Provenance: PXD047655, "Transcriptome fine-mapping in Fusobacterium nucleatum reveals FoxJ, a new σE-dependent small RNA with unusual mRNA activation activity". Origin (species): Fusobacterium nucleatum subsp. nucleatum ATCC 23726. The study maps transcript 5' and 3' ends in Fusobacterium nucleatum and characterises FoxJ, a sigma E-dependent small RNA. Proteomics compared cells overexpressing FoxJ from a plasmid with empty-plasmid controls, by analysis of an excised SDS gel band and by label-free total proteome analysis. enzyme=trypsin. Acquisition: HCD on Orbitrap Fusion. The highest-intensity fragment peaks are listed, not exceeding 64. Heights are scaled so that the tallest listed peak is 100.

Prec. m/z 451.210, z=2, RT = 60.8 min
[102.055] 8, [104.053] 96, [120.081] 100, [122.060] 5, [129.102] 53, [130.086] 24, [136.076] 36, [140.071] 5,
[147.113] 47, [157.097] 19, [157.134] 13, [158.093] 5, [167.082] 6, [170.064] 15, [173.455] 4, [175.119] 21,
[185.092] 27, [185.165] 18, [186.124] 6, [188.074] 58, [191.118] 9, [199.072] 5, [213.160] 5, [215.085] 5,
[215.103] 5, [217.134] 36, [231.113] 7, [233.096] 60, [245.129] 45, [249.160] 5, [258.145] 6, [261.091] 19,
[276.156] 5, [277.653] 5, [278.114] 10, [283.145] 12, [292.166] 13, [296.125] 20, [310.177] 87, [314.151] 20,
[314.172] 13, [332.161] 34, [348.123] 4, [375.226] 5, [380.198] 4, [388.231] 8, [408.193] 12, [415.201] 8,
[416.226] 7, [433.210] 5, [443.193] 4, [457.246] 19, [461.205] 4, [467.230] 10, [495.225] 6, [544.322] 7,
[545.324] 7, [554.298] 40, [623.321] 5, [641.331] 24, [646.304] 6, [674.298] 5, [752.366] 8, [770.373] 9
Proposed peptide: MESPFYK - 99%
Modified residues: none; Theoretical neutral mass: 900.4051 Da; Share of listed intensity explained: 72%; Bond coverage: 6 of 6; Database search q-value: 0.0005; Precursor neutral mass: 900.405 Da
Ion assignments:
  120.081 immonium F
  104.053 immonium M
  310.177 y2
  233.096 a2
  129.102 y1-H2O
  147.113 y1
  245.129 int. PF
  554.298 y4
  136.076 immonium Y
  217.134 int. PF-CO
  332.161 int. SPF
  185.092 int. SP
  641.331 y5
  130.086 y1-NH3
  314.151 int. SPF-H2O
  261.091 b2
  457.246 y3
  157.097 int. SP-CO
  292.166 y2-H2O
  408.193 int. PFY
  770.373 y6
  752.366 y6-H2O
  102.055 immonium E
  167.082 int. SP-H2O
  495.225 int. SPFY
  277.653 y4++
  623.321 y5-H2O
  348.123 b3
  461.205 int. ESPF